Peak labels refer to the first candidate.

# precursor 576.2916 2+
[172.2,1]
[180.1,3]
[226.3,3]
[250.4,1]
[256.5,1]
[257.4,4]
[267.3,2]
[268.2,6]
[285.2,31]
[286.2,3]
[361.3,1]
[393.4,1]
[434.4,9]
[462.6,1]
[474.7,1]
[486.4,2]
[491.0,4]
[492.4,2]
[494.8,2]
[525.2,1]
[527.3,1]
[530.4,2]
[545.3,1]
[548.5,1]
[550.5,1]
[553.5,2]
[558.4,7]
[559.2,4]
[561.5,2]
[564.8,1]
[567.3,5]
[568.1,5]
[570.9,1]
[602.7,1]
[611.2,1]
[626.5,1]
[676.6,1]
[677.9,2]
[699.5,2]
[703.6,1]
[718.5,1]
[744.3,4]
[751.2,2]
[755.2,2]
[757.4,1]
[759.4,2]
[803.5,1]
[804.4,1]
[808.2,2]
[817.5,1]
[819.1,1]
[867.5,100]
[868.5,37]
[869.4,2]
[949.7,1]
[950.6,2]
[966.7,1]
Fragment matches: 867.5 (y7) | 868.5 (y7 M+1) | 285.2 (b3) | 434.4 (y7²⁺) | 268.2 (b3-NH3) | 567.3 (parent-H2O²⁺) | 257.4 (a3) | 491.0 (y8²⁺)
Possible sequences: {"NGLPDYVVM(+15.99)K": 0.85, "something unlisted": 0.15}
Mods: oxidation on M9
Elemental formula: C51H82N12O16S
Calculated mass: 1150.5692 Da
Precursor mass error: -0.5 ppm
Bonds covered: 2 of 9
Residues whose order the peaks leave open: N1-G2, P4-K10

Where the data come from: Species in the dataset: Bathymodiolus thermophilus and Bathymodiolus azoricus. Protease: trypsin. Fragment masses are of low resolution, good to about 0.5 m/z.